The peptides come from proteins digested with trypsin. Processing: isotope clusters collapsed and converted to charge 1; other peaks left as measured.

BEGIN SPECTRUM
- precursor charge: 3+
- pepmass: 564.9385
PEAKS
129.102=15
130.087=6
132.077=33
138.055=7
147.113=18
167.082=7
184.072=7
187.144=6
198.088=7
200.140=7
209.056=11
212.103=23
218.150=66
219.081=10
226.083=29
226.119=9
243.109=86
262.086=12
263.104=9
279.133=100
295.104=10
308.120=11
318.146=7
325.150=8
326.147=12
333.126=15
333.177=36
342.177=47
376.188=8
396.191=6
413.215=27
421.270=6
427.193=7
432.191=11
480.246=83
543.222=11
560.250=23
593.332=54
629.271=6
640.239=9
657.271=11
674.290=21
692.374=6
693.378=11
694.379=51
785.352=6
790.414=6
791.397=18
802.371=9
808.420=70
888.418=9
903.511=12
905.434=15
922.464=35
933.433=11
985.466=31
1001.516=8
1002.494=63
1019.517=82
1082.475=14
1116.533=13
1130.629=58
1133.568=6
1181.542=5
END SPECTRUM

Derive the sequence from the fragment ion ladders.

Precursor (3+) at m/z 564.9385: neutral mass 1691.794 Da.

The y-ion series, read from the C-terminus, with a start of 19.018 (water plus a proton):
y1 147.113: +128.095 = K
y2 218.150: +71.037 = A
y3 333.177: +115.027 = D
y4 480.246: +147.069 = F
y5 593.332: +113.086 = L/I
y6 694.379: +101.047 = T
y7 808.420: +114.041 = N
y8 922.464: +114.044 = N
y9 1019.517: +97.053 = P
y10 1133.568: +114.051 = N
Whole peptide (MH+) minus the last y ion: 559.23 = a gap, not read here

Beginning at a proton (1.007), read the b ions from the N-terminus:
b2 243.109: +242.102 = a gap that may be N + Q (this step gives no order)
b3 342.177: +99.068 = V
b4 413.215: +71.038 = A
b5 560.250: +147.035 = M(+15.99)
b6 674.290: +114.040 = N

Result: {242.102}VAM(+15.99)NPNNTLFDAK, incomplete where a mass is shown. L = Leu or Ile.

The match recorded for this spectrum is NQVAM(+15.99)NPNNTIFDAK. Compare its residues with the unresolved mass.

The gap of 242.102 is NQ, calculated 242.102.
The whole peptide comes to 1691.794 Da, against 1691.794 measured.

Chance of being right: 0.99
Fragment annotation:
* 147.11 = y1+
* 218.15 = y2+
* 333.18 = y3+
* 480.25 = y4+
* 593.33 = y5+
* 694.38 = y6+
* 808.42 = y7+
* 922.46 = y8+
* 1019.52 = y9+
* 1133.57 = y10+
* 243.11 = b2+
* 342.18 = b3+
* 413.22 = b4+
* 560.25 = b5+
* 674.29 = b6+
* 129.10 = y1-H2O+
* 130.09 = y1-NH3+
* 200.14 = y2-H2O+
* 790.41 = y7-H2O+
* 791.40 = y7-NH3+
* 905.43 = y8-NH3+
* 1002.49 = y9-NH3+
* 1116.53 = y10-NH3+
* 226.08 = b2-NH3+
* 325.15 = b3-NH3+
* 396.19 = b4-NH3+
* 543.22 = b5-NH3+
* 657.27 = b6-NH3+
* 1082.48 = b10-H2O+
* 212.10 = NP internal
* 219.08 = AM(+15.99) internal
* 262.09 = M(+15.99)N internal
* 263.10 = FD internal
* 318.15 = VAM(+15.99) internal
* 326.15 = NPN internal
* 333.13 = AM(+15.99)N internal
* 376.19 = IFD internal
* 427.19 = PNNT internal
* 432.19 = VAM(+15.99)N internal